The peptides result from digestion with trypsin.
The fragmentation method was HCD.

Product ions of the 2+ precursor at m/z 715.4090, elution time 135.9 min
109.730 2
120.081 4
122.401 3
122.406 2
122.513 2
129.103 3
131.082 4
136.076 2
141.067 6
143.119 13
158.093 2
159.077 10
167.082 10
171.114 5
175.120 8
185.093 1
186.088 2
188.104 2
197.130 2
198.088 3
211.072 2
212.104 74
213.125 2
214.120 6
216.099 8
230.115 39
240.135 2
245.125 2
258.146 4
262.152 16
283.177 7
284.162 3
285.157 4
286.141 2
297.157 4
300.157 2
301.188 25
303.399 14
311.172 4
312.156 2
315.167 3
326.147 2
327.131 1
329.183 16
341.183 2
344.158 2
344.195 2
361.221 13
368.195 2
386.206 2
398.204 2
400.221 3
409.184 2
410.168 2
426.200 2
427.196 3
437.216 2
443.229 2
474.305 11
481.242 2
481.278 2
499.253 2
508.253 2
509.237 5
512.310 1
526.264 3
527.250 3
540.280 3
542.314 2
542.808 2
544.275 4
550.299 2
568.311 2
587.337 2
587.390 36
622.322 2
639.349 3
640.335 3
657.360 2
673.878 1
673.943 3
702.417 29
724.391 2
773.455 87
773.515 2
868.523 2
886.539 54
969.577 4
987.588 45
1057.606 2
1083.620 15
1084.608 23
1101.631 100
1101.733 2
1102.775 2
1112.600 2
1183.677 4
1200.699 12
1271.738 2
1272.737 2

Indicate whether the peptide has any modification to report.
No, none.

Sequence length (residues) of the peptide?
It contains 14 residues.

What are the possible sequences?
ASAVNTLADLLVSR - confident

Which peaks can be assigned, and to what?
a2 = 131.08 | b2-H2O = 141.07 | internal AV-CO = 143.12 | y1-NH3 = 158.09 | b2 = 159.08 | internal AV = 171.11 | y1 = 175.12 | internal NT-CO = 188.10 | internal NT-H2O = 198.09 | b3-H2O = 212.10 | internal VN = 214.12 | internal NT = 216.10 | b3 = 230.12 | internal SAV-H2O = 240.14 | y2-NH3 = 245.13 | internal SAV = 258.15 | y2 = 262.15 | internal AVN = 285.16 | internal VNT-H2O = 297.16 | internal LAD = 300.16 | a4 = 301.19 | b4-H2O = 311.17 | internal VNT = 315.17 | b4 = 329.18 | y3-NH3 = 344.20 | y3 = 361.22 | internal AVNT = 386.21 | internal NTLA = 400.22 | b5-NH3 = 426.20 | b5 = 443.23 | y4 = 474.31 | b6-H2O = 526.26 | b6-NH3 = 527.25 | y10-H2O++ = 542.31 | y10-NH3++ = 542.81 | b6 = 544.28 | y5 = 587.39 | b7-H2O = 639.35 | b7-NH3 = 640.34 | b7 = 657.36 | y6 = 702.42 | y7 = 773.46 | y8-H2O = 868.52 | y8 = 886.54 | y9-H2O = 969.58 | y9 = 987.59 | y10-H2O = 1083.62 | y10-NH3 = 1084.61 | y10 = 1101.63 | y11-NH3 = 1183.68 | y11 = 1200.70 | y12 = 1271.74 | y12 isotope = 1272.74

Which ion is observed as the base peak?
The peak at m/z 1101.631 belongs to y10, i.e. the last 10 residues (NTLADLLVSR), charge 1+.

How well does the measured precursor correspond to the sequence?
Theoretical m/z = 715.4041, thus error = +6.9 ppm.

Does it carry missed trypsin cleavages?
None present.

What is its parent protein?
Delta-1-pyrroline-5-carboxylate synthase (P5CS, Q9VNW6), residues 371 to 384.